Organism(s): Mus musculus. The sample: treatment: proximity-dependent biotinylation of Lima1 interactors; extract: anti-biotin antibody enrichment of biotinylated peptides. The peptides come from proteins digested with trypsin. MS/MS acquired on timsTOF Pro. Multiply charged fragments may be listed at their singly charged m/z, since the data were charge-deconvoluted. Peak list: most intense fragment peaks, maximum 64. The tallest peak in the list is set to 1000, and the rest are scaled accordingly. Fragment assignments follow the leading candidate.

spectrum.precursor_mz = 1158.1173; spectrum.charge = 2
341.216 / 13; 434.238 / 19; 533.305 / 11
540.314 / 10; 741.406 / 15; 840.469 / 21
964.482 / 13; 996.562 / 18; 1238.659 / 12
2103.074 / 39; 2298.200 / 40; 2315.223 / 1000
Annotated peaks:
* 434.238 = y3 +TWK
* 533.305 = y4 +V
* 741.406 = y6 +HA
* 840.469 = y7 +V
* 996.562 = y9 +GV
* 1238.659 = y11 +NQ
* 2103.074 = y18
* 341.216 = b3 +VLQ
* 540.314 = b5 +QA
* 964.482 = b8 +FNY
* 2315.223 = p
Putative peptide: VLQQAFNYLNQGVVHAVTWK
Assignment confidence: good, 90%
Modified residues: none | Molecular formula: C108H163N29O28 | Error: -0.9 ppm | Intensity explained: 97% | Cleavages seen: 10 of 19 | Species: Mus musculus | Observed mass: 2314.220 Da